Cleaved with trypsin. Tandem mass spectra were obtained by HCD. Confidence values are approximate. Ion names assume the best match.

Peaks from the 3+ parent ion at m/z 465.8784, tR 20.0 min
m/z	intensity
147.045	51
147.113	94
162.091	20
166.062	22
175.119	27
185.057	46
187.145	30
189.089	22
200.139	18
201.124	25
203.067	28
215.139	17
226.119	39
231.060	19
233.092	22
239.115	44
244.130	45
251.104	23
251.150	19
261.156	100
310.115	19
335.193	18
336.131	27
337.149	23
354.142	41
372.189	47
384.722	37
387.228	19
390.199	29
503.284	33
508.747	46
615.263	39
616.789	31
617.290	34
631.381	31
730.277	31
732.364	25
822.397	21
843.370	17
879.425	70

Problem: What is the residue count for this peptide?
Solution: 11 residues long.

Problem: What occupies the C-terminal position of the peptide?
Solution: K (lysine).

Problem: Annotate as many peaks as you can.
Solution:
261.156: y2
147.113: y1
879.425: y7
372.189: y3-H2O
508.747: y8(2+)
244.130: y2-NH3
239.115: internal TH
354.142: internal DTH
617.290: y10(2+) isotope
503.284: y4
616.789: y10(2+)
390.199: y3
336.131: internal DTH-H2O
732.364: y6
251.104: a2

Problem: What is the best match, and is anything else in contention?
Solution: YDTHFNDIENK
Certainty: 99%

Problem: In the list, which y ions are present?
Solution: y1, y2, y3, y4, y6, y7, y8 and y10.

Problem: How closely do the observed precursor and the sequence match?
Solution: theoretical_mz=465.8774; error=+2.2 ppm.

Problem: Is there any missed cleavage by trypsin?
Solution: No missed sites.

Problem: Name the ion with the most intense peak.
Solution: The peak at m/z 261.156 belongs to y2, i.e. the last 2 residues (NK), charge 1+.